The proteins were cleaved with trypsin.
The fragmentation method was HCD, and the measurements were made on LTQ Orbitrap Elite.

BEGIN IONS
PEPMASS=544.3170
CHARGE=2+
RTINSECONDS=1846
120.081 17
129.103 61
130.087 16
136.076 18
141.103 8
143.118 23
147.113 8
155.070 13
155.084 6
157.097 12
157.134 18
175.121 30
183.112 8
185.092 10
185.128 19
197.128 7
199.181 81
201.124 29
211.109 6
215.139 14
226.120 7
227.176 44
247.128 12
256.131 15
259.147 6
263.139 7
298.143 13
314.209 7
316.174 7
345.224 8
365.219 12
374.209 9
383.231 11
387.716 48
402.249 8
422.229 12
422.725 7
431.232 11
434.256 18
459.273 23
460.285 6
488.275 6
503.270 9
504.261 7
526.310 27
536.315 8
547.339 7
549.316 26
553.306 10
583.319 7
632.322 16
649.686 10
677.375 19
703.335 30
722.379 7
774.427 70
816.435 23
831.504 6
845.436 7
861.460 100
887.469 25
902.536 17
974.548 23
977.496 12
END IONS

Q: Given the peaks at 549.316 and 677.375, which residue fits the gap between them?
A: Between the peaks lies a gap of 128.059, matching glutamine (Q), for which the residue mass is 128.059.

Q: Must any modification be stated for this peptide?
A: No, none to report.

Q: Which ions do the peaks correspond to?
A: 175.121 -> y1 +R, 402.249 -> y3 +VQ, 549.316 -> y4 +F, 677.375 -> y5 +Q, 774.427 -> y6 +P, 387.716 -> y6++, 861.460 -> y7 +S, 431.232 -> y7++, 974.548 -> y8 +L, 227.176 -> b2 +IL, 314.209 -> b3 +S, 422.229 -> y7-H2O++, 422.725 -> y7-NH3++, 199.181 -> a2, 157.097 -> internal-SP-CO, 183.112 -> internal-LS-H2O, 185.092 -> internal-SP, 201.124 -> internal-LS, 226.120 -> internal-PQ, 120.081 -> imm(F)

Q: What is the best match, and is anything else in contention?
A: ILSPQFVQR (firm, 99%)

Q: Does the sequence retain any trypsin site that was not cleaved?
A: There are none.

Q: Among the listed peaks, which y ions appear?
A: y1, y3, y4, y5, y6, y7 and y8.